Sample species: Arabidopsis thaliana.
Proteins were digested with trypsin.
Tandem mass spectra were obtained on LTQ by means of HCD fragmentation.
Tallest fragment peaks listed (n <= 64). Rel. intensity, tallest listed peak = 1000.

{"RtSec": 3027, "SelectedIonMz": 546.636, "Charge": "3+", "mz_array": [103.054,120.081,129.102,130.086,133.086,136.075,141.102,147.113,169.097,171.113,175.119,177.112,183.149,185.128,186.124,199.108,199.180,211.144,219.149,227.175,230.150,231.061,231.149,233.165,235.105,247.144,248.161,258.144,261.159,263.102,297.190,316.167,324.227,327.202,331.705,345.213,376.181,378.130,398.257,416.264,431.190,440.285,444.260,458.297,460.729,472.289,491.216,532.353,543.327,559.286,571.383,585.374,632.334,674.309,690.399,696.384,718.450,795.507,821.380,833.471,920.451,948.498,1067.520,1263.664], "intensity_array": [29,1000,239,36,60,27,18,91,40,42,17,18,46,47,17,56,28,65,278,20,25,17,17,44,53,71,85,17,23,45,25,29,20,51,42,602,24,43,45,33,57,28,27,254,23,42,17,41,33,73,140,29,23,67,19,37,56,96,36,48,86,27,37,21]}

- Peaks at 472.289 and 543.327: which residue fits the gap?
  That is a gap of 71.038, so it matches alanine (A) (residue mass 71.037).

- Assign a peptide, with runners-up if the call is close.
  FVKPAFDDFILPTK (0.99)

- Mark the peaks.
  120.08 is imm F; 345.21 is y3; 219.15 is a2; 458.30 is y4; 129.10 is y1-H2O; 571.38 is y5; 147.11 is y1; 920.45 is b8; 248.16 is y2; 247.14 is b2; 211.14 is int. LP; 431.19 is int. PAFD; 718.45 is y6; 199.11 is int. PT; 235.11 is int. FD-CO; 327.20 is y3-H2O; 833.47 is y7; 183.15 is int. LP-CO; 263.10 is int. FD; 233.17 is int. FI-CO; 378.13 is int. FDD; 171.11 is int. PT-CO; 472.29 is b4; 169.10 is int. PA; 1067.52 is b9; 696.38 is y12(2+); 130.09 is y1-NH3; 543.33 is b5; 316.17 is int. PAF; 440.29 is y4-H2O; 199.18 is int. IL-CO; 948.50 is y8; 444.26 is int. KPAF; 297.19 is int. KPA; 230.15 is y2-H2O; 261.16 is int. FI; 460.73 is b8(2+); 632.33 is y11(2+); 1263.66 is y11; 227.18 is int. IL; 324.23 is int. ILP; 690.40 is b6; 141.10 is int. PA-CO; 231.06 is int. DD; 491.22 is int. DDFI